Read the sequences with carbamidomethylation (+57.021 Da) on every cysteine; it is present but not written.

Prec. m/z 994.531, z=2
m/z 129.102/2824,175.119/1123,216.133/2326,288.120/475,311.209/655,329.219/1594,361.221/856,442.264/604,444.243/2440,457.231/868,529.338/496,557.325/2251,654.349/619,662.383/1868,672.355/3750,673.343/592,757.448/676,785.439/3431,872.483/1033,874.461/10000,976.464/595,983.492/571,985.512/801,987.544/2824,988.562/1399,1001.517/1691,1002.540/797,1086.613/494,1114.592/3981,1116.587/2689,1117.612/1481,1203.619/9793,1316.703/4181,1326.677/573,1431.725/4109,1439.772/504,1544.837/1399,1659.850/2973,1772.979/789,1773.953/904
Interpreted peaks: 175.119 -> y1+, 216.133 -> b2+, 311.209 -> b3-H2O+, 329.219 -> b3+, 361.221 -> y3+, 444.243 -> b4+, 457.231 -> internal IDLD, 557.325 -> b5+, 654.349 -> b6-H2O+, 662.383 -> y6+, 672.355 -> b6+, 757.448 -> a7+, 785.439 -> b7+, 872.483 -> b8+, 874.461 -> y8+, 983.492 -> b9-H2O+, 985.512 -> parent-H2O++, 987.544 -> y9+, 1001.517 -> b9+, 1114.592 -> b10+, 1116.587 -> y10+, 1203.619 -> y11+, 1316.703 -> y12+, 1326.677 -> b12+, 1431.725 -> y13+, 1544.837 -> y14+, 1659.850 -> y15+
Assignment: SKIDLDISELPDTTVSVR
Estimated confidence: secure, 99%
Could also be: none
Chemical formula: C85H146N22O32
Matched intensity: 85%
Backbone bonds with an ion: 12 of 17
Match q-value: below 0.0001
Neutral mass: 1987.047 Da

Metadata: Protein cleavage by trypsin. Data were collected with HCD fragmentation on Orbitrap Exploris 480.